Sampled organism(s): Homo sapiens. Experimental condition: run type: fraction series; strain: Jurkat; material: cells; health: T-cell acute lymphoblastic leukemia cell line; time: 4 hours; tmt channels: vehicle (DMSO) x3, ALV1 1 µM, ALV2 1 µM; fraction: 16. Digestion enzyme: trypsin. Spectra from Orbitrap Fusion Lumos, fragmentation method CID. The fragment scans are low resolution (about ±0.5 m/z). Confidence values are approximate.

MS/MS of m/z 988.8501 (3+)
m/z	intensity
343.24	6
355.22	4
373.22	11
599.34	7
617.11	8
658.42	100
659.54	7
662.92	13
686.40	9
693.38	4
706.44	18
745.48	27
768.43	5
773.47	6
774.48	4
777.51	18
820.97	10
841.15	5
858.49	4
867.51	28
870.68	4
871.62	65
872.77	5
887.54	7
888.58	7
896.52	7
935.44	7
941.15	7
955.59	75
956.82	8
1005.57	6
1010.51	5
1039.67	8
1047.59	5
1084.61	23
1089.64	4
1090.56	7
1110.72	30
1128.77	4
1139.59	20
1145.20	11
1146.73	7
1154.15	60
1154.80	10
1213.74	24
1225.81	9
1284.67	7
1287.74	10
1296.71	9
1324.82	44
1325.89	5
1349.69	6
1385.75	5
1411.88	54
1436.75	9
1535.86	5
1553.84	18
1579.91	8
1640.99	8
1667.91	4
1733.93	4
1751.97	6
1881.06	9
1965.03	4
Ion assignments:
373.22: y3 +PTR
658.42: y6 +PST
745.48: y7 +S
858.49: y8 +L
955.59: y9 +P
1084.61: y10 +E
1213.74: y11 +E
1284.67: y12 +A
1385.75: y13 +T
693.38: y13 2+
1553.84: y15 +PA
777.51: y15 2+
1640.99: y16 +S
820.97: y16 2+
870.68: y17 2+ +V
1047.59: y21 2+
343.24: b1 +[+229.1629]-L
871.62: b7
1039.67: b9 +PA
1225.81: b11 +AD
1324.82: b12 +V
662.92: b12 2+
1411.88: b13 +S
706.44: b13 2+
1579.91: b15 +PA
841.15: b16 2+ +T
1751.97: b17 +A
1881.06: b18 +E
941.15: b18 2+
1005.57: b19 2+ +E
1154.15: b22 2+ +PLS
1296.71: b25 2+ +PST
355.22: y3-H2O
1535.86: y15-H2O
768.43: y15-H2O 2+
1733.93: b17-H2O
867.51: b17-H2O 2+
1145.20: b22-H2O 2+
1287.74: b25-H2O 2+
1110.72: b10 or b21 2+
659.54: y6 13C
872.77: b7 13C
1325.89: b12 13C
Best match: [+229.1629]-LPSSSGLPAADVSPATAEEPLSPSTPTR
Reliability: 99%
Molecular formula: C125[13C]4H211N32[15N]O46
Mass error: -0.2 ppm
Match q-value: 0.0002
Species: Homo sapiens
Neutral mass: 2963.528 Da
Stretches of unproven order: P2-L7, P8-A9, A10-D11, P14-A15, P23-T25, P26-R28